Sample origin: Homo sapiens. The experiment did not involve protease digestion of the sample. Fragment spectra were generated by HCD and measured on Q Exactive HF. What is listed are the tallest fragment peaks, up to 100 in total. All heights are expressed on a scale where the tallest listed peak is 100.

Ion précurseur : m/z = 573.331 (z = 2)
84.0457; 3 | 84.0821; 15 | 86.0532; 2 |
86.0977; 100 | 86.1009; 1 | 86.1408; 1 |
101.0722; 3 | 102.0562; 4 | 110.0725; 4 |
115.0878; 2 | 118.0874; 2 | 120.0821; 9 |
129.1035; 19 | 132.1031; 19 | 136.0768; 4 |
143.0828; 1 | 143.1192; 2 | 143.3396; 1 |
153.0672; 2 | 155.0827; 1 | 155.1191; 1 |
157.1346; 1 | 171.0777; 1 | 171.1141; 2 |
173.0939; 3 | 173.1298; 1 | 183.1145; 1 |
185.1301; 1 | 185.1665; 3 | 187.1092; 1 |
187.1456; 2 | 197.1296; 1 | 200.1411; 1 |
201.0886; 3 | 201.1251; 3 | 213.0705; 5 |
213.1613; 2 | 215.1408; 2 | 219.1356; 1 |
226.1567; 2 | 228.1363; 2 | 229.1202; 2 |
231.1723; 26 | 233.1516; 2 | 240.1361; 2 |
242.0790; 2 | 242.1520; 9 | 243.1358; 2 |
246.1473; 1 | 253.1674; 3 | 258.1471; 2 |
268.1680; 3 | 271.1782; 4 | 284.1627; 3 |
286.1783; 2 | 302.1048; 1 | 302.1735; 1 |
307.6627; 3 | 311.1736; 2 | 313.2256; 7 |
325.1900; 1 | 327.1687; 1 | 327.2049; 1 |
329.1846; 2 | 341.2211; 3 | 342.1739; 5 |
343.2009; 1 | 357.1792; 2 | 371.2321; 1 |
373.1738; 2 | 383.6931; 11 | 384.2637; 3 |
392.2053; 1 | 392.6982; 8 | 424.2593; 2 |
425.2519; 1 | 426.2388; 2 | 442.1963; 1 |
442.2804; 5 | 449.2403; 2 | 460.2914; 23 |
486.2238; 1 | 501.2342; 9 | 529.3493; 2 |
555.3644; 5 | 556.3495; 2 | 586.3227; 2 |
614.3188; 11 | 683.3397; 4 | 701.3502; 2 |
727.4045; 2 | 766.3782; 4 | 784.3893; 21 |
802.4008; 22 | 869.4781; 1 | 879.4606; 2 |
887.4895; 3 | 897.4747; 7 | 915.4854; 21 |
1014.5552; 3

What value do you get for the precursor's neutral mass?
Taking the proton mass 1.00728 off the m/z and then multiplying by 2 gives 1144.647 Da.

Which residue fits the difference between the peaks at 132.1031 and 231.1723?
Difference 99.0692, in line with valine (V) (residue mass 99.0684).

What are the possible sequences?
KEDGAISTIVL (very strong, 99%)

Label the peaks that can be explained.
84.0457 immonium E-H2O, 84.0821 immonium K-NH3, 86.0977 immonium L/I, 102.0562 immonium E, 132.1031 y1, 157.1346 int AI-CO, 173.1298 int IS-CO, 183.1145 int IS-H2O, 185.1301 int AI, 187.1456 int TI-CO, 197.1296 int TI-H2O, 201.1251 int IS, 213.1613 y2-H2O, 215.1408 int TI, 231.1723 y2, 240.1361 b2-H2O, 242.1520 int GAI, 258.1471 b2, 284.1627 int IST-H2O, 302.1048 int EDG, 302.1735 int IST, 307.6627 b6 2+, 329.1846 int GAIS, 342.1739 b7-H2O 2+, 357.1792 int DGAI, 373.1738 b3, 392.6982 b8-H2O 2+, 449.2403 b9-H2O 2+, 501.2342 b5, 586.3227 a6, 614.3188 b6, 683.3397 b7-H2O, 701.3502 b7, 784.3893 b8-H2O, 802.4008 b8, 887.4895 a9, 897.4747 b9-H2O, 915.4854 b9, 1014.5552 b10

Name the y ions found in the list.
y1 and y2.

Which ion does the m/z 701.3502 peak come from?
m/z 701.3502 represents b7, namely the first 7 residues (KEDGAIS), charge 1+.

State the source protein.
T-complex protein 1 subunit theta (CCT8, P50990), residues 367 to 377.

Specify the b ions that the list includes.
b2, b3, b5, b6, b7, b8, b9 and b10.